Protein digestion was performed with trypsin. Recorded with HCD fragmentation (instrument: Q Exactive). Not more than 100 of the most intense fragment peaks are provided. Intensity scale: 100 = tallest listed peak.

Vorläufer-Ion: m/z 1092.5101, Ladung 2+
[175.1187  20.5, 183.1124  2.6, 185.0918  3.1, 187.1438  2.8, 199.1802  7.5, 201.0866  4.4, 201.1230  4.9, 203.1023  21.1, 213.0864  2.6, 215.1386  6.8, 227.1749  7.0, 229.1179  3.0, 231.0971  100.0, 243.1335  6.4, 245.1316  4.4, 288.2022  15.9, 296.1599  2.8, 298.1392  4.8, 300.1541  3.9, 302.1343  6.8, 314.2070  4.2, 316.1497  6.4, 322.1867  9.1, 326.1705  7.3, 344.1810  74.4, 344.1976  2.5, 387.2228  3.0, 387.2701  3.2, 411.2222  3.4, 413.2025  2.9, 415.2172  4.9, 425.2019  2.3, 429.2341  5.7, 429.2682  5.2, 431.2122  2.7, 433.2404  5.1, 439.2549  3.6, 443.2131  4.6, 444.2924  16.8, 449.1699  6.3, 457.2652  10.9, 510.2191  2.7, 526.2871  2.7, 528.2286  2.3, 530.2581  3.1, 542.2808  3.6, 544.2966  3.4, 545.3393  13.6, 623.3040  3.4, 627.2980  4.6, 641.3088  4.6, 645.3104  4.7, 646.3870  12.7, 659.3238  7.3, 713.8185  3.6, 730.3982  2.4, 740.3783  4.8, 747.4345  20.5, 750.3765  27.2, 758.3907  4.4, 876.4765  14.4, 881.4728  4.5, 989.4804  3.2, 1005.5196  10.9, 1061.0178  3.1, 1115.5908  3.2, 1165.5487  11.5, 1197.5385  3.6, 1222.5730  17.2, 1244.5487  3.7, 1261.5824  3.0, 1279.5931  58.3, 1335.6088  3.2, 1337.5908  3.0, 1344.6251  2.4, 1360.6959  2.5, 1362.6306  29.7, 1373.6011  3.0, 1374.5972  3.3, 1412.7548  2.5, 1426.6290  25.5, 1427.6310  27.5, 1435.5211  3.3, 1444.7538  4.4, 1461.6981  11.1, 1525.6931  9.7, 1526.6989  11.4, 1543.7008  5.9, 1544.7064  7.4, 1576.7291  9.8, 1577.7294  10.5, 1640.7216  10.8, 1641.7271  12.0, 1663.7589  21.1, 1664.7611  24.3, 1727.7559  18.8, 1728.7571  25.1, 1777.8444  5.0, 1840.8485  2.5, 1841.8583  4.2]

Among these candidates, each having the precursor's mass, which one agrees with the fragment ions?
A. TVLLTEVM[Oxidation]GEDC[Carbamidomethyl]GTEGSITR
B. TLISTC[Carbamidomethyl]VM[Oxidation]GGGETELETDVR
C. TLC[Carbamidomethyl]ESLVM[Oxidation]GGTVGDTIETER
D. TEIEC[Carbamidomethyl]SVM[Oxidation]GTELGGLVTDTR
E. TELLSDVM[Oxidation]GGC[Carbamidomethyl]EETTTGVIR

E - TELLSDVM[Oxidation]GGC[Carbamidomethyl]EETTTGVIR.

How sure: 0.99
Fragment assignments:
175.1187,y1+ +R
288.2022,y2+ +I
387.2701,y3+ +V
444.2924,y4+ +G
545.3393,y5+ +T
646.3870,y6+ +T
747.4345,y7+ +T
876.4765,y8+ +E
1005.5196,y9+ +E
1165.5487,y10+ +C[Carbamidomethyl]
1222.5730,y11+ +G
1279.5931,y12+ +G
1426.6290,y13+ +M[Oxidation]
713.8185,y13++
1525.6931,y14+ +V
1640.7216,y15+ +D
1727.7559,y16+ +S
1840.8485,y17+ +L
231.0971,b2+ +TE
344.1810,b3+ +L
457.2652,b4+ +L
544.2966,b5+ +S
659.3238,b6+ +D
758.3907,b7+ +V
1261.5824,y12-H2O+
1362.6306,y13-CH4SO+
1461.6981,y14-CH4SO+
1576.7291,y15-CH4SO+
1663.7589,y16-CH4SO+
213.0864,b2-H2O+
326.1705,b3-H2O+
439.2549,b4-H2O+
526.2871,b5-H2O+
641.3088,b6-H2O+
740.3783,b7-H2O+
1244.5487,b12-CH4SO+
203.1023,a2+
429.2682,a4+
730.3982,a7+
183.1124,internal LS-H2O
199.1802,internal LL-CO
201.1230,internal LS
215.1386,internal EL-CO
227.1749,internal LL
243.1335,internal EL
298.1392,internal LSD-H2O
302.1343,internal SDV
314.2070,internal LLS
316.1497,internal LSD
415.2172,internal LSDV
429.2341,internal LLSD
449.1699,internal SDVM[Oxidation]
1427.6310,y13+ iso1
1526.6989,y14+ iso1
1577.7294,y15-CH4SO+ iso1
1641.7271,y15+ iso1
1664.7611,y16-CH4SO+ iso1
1728.7571,y16+ iso1
1841.8583,y17+ iso1